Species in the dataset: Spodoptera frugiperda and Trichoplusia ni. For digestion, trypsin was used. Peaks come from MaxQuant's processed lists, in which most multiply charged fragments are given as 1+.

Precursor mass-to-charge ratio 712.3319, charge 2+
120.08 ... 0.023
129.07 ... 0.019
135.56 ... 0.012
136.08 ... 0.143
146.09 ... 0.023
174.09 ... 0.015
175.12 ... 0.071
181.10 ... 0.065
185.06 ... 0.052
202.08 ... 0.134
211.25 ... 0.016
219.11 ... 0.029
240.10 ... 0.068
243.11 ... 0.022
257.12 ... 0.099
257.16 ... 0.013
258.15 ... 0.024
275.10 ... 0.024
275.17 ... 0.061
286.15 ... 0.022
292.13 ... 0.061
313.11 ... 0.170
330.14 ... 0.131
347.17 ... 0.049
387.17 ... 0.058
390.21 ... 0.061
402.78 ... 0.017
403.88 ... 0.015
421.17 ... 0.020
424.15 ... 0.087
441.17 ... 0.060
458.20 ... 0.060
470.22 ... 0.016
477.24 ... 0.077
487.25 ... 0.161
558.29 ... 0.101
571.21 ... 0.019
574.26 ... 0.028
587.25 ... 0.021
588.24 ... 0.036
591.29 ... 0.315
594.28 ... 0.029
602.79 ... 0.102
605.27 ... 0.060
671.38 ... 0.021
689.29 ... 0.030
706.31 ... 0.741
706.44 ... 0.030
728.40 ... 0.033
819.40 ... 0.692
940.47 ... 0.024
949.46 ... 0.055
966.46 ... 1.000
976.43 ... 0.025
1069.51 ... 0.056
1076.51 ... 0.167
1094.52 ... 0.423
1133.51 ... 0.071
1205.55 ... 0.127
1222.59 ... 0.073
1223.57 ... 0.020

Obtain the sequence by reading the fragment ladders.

Precursor m/z 712.3319, charge 2+, neutral mass 1422.649 Da.

y ladder as read from the C-terminus, with water plus a proton (19.018) as the base:
y1 175.12: +156.10 = R
y3 390.21: +215.09 = a gap that may be N + T, or Q + S (this step gives no order)
y4 477.24: +87.03 = S
y5 591.29: +114.05 = N
y6 706.31: +115.02 = D
y7 819.40: +113.09 = L/I
y8 966.46: +147.06 = F
y9 1094.52: +128.06 = Q
y10 1222.59: +128.07 = Q
Intact peptide (MH+) less the final y ion: 201.07 = a gap that may be N + S (this step gives no order)

From a start of one proton (1.007), the b ions read from the N-terminal end:
b2 202.08: +201.07 = a gap that may be N + S (this step gives no order)
b3 330.14: +128.06 = Q
b4 458.20: +128.06 = Q
b5 605.27: +147.07 = F

That gives {201.07}QQFLDNS{215.09}R; these steps do not settle the rest. Mass does not tell L from I, so L stands for either.

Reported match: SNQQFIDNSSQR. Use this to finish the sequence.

SN weighs 201.075, for the gap of 201.07.
SQ weighs 215.091, for the gap of 215.09.
Its calculated mass is 1422.649 Da, and the precursor gives 1422.649.

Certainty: 99%
Ion assignments: y8 966.46, y6 706.31, y7 819.40, y9 1094.52, y5 591.29, b3-NH3 313.11, y9-H2O 1076.51, b2 202.08, b3 330.14, y10-NH3 1205.55, y10-H2O++ 602.79, internal-QQ 257.12, y4 477.24, y10 1222.59, y1 175.12, y3 390.21, b4 458.20, b4-NH3 441.17, b5 605.27, b2-NH3 185.06, b5-NH3 588.24, y6-NH3 689.29, y5-NH3 574.26, imm(F) 120.08, y2-NH3 286.15, internal-NQ 243.11, b5-H2O 587.25, a2 174.09